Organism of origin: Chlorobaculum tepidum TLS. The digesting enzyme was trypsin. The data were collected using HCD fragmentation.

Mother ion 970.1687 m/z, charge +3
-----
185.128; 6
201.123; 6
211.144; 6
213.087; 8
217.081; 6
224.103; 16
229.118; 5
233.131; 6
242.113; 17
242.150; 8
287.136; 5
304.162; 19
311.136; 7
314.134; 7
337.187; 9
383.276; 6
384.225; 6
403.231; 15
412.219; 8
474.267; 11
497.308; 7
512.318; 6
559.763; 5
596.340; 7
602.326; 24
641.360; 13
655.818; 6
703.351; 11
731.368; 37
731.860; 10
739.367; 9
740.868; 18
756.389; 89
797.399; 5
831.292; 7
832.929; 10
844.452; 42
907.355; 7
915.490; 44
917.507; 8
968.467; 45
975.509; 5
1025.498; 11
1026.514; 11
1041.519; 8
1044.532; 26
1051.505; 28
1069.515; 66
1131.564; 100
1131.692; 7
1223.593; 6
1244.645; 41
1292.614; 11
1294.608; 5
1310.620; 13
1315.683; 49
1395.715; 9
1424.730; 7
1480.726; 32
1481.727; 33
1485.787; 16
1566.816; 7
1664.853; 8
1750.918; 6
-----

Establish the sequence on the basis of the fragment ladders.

The precursor is at m/z 970.1687, its charge is 3+, and its neutral mass is 2907.484 Da.

The y series is read from the C-terminus and starts from water plus a proton (19.018):
y2 304.162: +285.144 = a gap that could be E + R, or V + W
y3 403.231: +99.069 = V
y4 474.267: +71.036 = A
y5 602.326: +128.059 = Q
y6 731.368: +129.042 = E
y7 844.452: +113.084 = L/I
y8 915.490: +71.038 = A
y9 1044.532: +129.042 = E
y10 1131.564: +87.032 = S
y11 1244.645: +113.081 = L/I
y12 1315.683: +71.038 = A
y14 1485.787: +170.104 = a gap that could be A + V, or G + L/I
MH+ minus the last y ion: 1422.70 = residues left unassigned

b fragments, read from the N-terminus, starting with one proton (1.007):
b? 383.276: +382.269 = residues left unassigned
b? 512.318: +129.042 = E
b? 641.360: +129.042 = E
b? 756.389: +115.029 = D
b? 968.467: +212.078 = a gap that could be D + P
b? 1069.515: +101.048 = T
b? 1223.593: +154.078 = a gap that could be G + P
b? 1310.620: +87.027 = S
b? 1480.726: +170.106 = a gap that could be A + V, or G + L/I
b? 1664.853: +184.127 = a gap that could be A + L/I

Joining the ladders at b 1310.620 and y 1485.787: 113.09 = L/I
Joining the ladders at b 1480.726 and y 1485.787: 57.01 = G
Joining the ladders at b 1480.726 and y 1315.683: 113.09 = L/I

These singly charged ions give only part of the sequence: (382.269 Da)EED(212.078 Da)T(154.078 Da)SLGLALSEALEQAV(285.144 Da). Each L may be isoleucine.

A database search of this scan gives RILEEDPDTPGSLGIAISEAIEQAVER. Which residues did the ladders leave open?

382.269 = RIL (calculated 382.269)
212.078 = PD (calculated 212.080)
154.078 = PG (calculated 154.074)
285.144 = ER (calculated 285.144)
Calculated mass 2907.483 Da; observed 2907.484 Da.

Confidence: 99%
Identified fragments:
m/z 185.128: int IA
m/z 201.123: int SL
m/z 213.087: int DP
m/z 217.081: int DT
m/z 224.103: int PGS-H2O
m/z 229.118: int VE
m/z 242.113: int PGS
m/z 242.150: int GIA
m/z 287.136: y2-NH3
m/z 304.162: y2
m/z 314.134: int PDT
m/z 383.276: b3
m/z 403.231: y3
m/z 412.219: int PGSLG
m/z 474.267: y4
m/z 512.318: b4
m/z 602.326: y5
m/z 641.360: b5
m/z 655.818: b12++
m/z 703.351: b13-H2O++
m/z 731.368: y6
m/z 731.860: b14-H2O++
m/z 739.367: b6-NH3
m/z 740.868: b14++
m/z 756.389: b6
m/z 832.929: b16++
m/z 844.452: y7
m/z 915.490: y8
m/z 968.467: b8
m/z 1026.514: y9-H2O
m/z 1041.519: a9
m/z 1044.532: y9
m/z 1051.505: b9-H2O
m/z 1069.515: b9
m/z 1131.564: y10
m/z 1223.593: b11
m/z 1244.645: y11
m/z 1292.614: b12-H2O
m/z 1310.620: b12
m/z 1315.683: y12
m/z 1480.726: b14
m/z 1481.727: b14 13C
m/z 1485.787: y14
m/z 1664.853: b16